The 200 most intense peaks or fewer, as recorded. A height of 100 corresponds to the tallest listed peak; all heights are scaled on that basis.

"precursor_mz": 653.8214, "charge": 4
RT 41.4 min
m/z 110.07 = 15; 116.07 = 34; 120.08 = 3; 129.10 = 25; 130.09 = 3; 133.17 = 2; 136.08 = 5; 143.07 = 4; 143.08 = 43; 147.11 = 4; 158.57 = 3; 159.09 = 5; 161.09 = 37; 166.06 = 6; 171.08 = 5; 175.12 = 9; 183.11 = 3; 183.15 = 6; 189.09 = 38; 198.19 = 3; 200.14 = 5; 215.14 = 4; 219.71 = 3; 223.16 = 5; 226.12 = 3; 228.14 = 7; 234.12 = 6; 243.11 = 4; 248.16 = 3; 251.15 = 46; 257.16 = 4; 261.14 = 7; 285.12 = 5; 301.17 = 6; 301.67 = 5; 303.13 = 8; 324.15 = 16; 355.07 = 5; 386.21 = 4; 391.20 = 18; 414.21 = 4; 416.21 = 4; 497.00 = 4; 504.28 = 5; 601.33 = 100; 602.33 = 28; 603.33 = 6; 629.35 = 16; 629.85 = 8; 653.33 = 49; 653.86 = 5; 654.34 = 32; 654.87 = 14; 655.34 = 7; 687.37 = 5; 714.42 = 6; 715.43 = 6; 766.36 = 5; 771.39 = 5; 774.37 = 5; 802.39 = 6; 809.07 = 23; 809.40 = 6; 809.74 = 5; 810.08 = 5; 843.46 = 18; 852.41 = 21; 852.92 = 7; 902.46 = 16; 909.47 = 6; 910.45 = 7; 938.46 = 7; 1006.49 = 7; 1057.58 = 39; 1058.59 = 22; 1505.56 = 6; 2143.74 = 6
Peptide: STNLWHAVTDDDTGQKEIPISER
Estimated confidence: 99%
Mods: none | Formula: C111H174N32O41 | Precursor mass error: +1.9 ppm | Cleavages seen: 12 of 22 | From protein: Tectonin beta-propeller repeat-containing protein 2 (TECPR2, O15040) | Protein positions: 694-716 | Neutral mass: 2611.256 Da | Residues whose order the peaks leave open: S1-T2, W5-V8, T9-D12, G14-K16, S21-E22
Annotated peaks: 110.07 [Imm-H], 159.09 [Imm-W], 161.09 [a2], 171.08 [b2-H2O], 175.12 [y1], 189.09 [b2], 200.14 [int. NL-CO], 228.14 [int. NL], 257.16 [int. QK], 285.12 [b3-H2O], 301.17 [y5^2], 303.13 [b3], 324.15 [int. WH], 386.21 [y10^3], 391.20 [y3], 414.21 [int. NLW], 416.21 [b4], 504.28 [y4], 601.33 [y5], 602.33 [y5+i], 603.33 [y5+2i], 629.35 [y11^2], 629.85 [y11^2+i], 714.42 [y6], 715.43 [y6+i], 843.46 [y7], 852.41 [y15^2], 909.47 [b8]

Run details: The sample derives from Homo sapiens. Dissociation method: HCD.